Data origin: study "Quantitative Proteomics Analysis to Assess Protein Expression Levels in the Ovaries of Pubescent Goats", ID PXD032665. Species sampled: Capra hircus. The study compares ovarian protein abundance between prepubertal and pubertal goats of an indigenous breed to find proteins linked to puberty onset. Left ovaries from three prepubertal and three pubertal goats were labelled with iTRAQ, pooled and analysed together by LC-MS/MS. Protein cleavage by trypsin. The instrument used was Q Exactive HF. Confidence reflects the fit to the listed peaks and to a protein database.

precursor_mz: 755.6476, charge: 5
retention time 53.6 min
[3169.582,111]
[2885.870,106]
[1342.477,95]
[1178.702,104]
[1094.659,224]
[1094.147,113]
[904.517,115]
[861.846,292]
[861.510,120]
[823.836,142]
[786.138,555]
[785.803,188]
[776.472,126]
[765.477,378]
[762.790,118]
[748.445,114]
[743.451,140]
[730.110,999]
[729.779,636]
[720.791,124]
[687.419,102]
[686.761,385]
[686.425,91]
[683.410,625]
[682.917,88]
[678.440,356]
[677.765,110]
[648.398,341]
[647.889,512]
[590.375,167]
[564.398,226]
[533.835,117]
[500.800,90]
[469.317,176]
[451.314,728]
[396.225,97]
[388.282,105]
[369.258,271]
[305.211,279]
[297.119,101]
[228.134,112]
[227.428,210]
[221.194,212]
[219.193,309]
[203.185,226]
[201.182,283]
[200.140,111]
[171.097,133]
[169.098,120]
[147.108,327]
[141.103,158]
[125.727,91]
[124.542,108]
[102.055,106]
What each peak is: y1 +K(itraq8) 451.314; y2 +L 564.398; y3 +N 678.440; y4 +S 765.477; b1^2+ +(itraq8)-K(itraq8) 369.258; b3^2+ +IS 469.317; b4^2+ +E 533.835; b5^2+ +L 590.375; b6^2+ +D 647.889; b7^2+ +A 683.410; b10^3+ +FLK(itraq8) 686.761; b11^2+ +E 1094.147; b11^3+ 729.779; b13^3+ +PA 785.803; b15^3+ +LN 861.510; b16^3+ +E 904.517; y4-NH3 748.445; PA-CO internal 141.103; PA internal 169.098; LN-CO internal 200.140; LN internal 228.134; PALN internal 396.225; immonium E 102.055; whole tag 305.211; b11^3+ isotope 730.110; b15^3+ isotope 861.846
Peptide candidates:
  (itraq8)-K(itraq8)ISELDAFLK(itraq8)EPALNEANLSNLK(itraq8) 99%
Modified residues: an iTRAQ 8-plex tag on the N-terminus, an iTRAQ 8-plex tag on K1, an iTRAQ 8-plex tag on K10 and an iTRAQ 8-plex tag on K23
Formula: C142[13C]28H285N41[15N]4O49
Monoisotopic mass: 3773.2014 Da
Mass error: +0.1 ppm
Explained intensity: 61%
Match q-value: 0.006
Measured neutral mass: 3773.202 Da
Residues whose order the peaks leave open: I2-S3, F8-K10, P12-A13, L14-N15, A17-L19